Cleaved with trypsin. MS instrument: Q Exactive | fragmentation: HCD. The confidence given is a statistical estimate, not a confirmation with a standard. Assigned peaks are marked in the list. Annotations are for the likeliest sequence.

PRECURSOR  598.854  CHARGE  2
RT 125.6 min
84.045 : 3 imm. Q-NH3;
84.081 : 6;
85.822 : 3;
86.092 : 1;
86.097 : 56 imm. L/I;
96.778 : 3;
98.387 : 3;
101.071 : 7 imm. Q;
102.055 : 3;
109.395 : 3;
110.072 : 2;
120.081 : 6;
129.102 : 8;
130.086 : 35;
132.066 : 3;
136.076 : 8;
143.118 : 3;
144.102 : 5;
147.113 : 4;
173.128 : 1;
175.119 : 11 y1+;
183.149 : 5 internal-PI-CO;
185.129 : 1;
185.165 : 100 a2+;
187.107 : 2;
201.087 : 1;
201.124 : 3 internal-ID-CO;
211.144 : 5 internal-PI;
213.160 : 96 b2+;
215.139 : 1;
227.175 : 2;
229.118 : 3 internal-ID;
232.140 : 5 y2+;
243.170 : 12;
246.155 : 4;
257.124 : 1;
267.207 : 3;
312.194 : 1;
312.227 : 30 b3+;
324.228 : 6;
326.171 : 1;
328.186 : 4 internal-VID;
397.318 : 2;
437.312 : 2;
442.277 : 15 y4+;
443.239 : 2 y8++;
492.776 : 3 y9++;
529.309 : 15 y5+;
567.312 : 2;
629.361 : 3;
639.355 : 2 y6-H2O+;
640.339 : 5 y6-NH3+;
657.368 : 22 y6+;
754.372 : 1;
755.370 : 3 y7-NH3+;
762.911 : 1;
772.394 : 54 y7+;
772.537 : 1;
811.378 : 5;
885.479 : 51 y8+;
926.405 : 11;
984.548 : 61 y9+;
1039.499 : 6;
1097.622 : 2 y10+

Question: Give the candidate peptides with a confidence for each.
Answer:
1. VIVIDQSPIGR 0.99

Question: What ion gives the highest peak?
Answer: The ion a2+ gives the peak at m/z 185.165; it corresponds to the first 2 residues (VI), charge 1+, minus CO.

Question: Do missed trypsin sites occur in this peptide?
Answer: None were missed.